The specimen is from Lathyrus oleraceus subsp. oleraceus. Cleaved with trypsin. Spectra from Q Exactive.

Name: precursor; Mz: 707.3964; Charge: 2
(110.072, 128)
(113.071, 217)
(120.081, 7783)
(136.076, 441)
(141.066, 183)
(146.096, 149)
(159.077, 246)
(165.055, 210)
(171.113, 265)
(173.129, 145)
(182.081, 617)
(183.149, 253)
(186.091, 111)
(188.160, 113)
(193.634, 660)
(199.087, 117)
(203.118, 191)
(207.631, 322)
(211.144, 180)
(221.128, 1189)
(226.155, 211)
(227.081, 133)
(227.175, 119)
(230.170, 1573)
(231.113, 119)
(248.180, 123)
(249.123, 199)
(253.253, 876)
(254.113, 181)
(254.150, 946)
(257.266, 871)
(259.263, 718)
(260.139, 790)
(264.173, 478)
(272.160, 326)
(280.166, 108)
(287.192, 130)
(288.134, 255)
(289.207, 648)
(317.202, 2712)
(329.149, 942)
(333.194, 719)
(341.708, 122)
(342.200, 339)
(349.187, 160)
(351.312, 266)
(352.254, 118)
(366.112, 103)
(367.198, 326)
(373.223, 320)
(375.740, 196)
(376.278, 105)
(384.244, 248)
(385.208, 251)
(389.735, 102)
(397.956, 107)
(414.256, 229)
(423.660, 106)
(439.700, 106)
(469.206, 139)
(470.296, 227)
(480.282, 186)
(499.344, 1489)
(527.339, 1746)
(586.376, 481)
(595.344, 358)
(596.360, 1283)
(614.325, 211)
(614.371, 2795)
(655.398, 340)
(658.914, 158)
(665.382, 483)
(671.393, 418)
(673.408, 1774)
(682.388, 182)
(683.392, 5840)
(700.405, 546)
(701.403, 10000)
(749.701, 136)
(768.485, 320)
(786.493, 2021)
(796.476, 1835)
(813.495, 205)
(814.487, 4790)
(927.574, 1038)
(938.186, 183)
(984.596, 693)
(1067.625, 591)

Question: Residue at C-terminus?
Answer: Tyrosine, i.e. Y.

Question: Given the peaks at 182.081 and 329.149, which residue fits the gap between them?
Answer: gap=147.068; residue=phenylalanine (F); residue mass=147.068

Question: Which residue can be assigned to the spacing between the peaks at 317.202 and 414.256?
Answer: The spacing comes out at 97.054. That corresponds to proline (P), residue mass 97.053.

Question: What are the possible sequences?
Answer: [+229.1629]-SPLSSILGTFY
Match confidence: confident

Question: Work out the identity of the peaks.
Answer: y(1) 182.08 | y(2) 329.15 | b(1) 317.20 | b(2) 414.26 | b(3) 527.34 | b(4) 614.37 | b(5) 701.40 | b(6) 814.49 | b(7) 927.57 | b(8) 984.60 | y(4)-H2O 469.21 | b(4)-H2O 596.36 | b(5)-H2O 683.39 | b(6)-H2O 796.48 | b(9)-H2O 1067.63 | a(1) 289.21 | a(3) 499.34 | a(4) 586.38 | a(5) 673.41 | a(6) 786.49 | int GT-H2O 141.07 | int GT 159.08 | int LG 171.11 | int PL-CO 183.15 | int PL 211.14 | int TF-CO 221.13 | int IL 227.18 | int TF-H2O 231.11 | int TF 249.12 | int LGT-H2O 254.15 | int LGT 272.16 | int PLSS 385.21 | immonium F 120.08 | immonium Y 136.08 | tag ion 230.17

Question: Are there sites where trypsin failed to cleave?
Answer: No.

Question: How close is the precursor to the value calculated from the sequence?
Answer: Calculation gives m/z 707.3950, hence an error of +2.0 ppm.